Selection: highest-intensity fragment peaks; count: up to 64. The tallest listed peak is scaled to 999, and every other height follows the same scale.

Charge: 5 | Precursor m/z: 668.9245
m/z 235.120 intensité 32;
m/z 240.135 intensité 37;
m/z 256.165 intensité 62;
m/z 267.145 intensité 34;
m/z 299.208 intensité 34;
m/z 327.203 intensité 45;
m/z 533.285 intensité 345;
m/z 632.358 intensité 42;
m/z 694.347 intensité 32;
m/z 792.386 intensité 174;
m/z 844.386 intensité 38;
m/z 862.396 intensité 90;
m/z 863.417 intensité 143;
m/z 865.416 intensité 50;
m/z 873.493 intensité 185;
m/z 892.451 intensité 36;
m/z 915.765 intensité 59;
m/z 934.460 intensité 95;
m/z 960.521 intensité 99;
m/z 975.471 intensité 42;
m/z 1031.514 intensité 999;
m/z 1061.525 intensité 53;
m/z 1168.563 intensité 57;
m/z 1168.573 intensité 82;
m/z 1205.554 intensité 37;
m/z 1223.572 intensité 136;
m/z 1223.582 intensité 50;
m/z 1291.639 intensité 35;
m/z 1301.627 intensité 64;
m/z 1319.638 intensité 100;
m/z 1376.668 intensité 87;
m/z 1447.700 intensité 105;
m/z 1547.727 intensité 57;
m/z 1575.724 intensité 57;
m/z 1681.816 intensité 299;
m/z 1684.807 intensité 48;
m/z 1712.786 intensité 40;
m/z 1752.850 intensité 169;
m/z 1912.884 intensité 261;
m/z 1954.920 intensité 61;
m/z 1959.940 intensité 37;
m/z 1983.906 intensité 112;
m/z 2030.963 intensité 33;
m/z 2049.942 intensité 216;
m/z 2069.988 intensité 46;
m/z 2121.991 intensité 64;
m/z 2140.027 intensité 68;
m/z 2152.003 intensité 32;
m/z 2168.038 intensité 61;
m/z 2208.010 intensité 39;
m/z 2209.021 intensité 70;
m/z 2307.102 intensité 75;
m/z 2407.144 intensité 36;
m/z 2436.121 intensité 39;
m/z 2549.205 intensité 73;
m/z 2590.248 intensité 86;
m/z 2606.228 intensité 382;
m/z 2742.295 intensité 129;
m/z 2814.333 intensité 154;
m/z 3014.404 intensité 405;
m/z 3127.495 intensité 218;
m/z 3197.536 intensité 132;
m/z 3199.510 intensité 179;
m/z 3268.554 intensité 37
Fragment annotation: 533.285 y4, 267.145 y4++, 632.358 y5, 863.417 y7, 934.460 y8, 1031.514 y9, 1168.563 y10, 1376.668 y12, 1447.700 y13, 1681.816 y15, 1752.850 y16, 1912.884 y17, 2049.942 y18, 2208.010 y20, 2307.102 y21, 2436.121 y22, 2606.228 y24, 2814.333 y26, 3014.404 y28, 3127.495 y29, 327.203 b4, 2407.144 b24, 2549.205 b26, 299.208 a4, 235.120 int(PH), 240.135 int(PAA), 256.165 int(AAL), 2209.021 y20 isotope
Peptide: AAALAEAHGLEVSAHC[Carbamidomethyl]APHAHAHPAAC[Carbamidomethyl]VPNFR
Match probability: 99%
Modified residues: carbamidomethylation on C16 and carbamidomethylation on C27
Mass error: -0.9 ppm
Backbone bonds with an ion: 20 of 31
Precursor neutral mass: 3339.586 Da
Order not shown by the fragments: A5-E6, A7-H8, G9-L10, S13-A14, P18-H19, H21-A22, P29-R32

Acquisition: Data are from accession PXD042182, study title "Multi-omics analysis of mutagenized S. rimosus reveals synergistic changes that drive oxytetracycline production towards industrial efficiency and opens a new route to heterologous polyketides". The specimen is from Streptomyces rimosus subsp. rimosus. Experimental condition: material: cells. For digestion, trypsin was used. Recorded on Q Exactive HF. Multiply charged fragments may be listed at their singly charged m/z, since the data were charge-deconvoluted.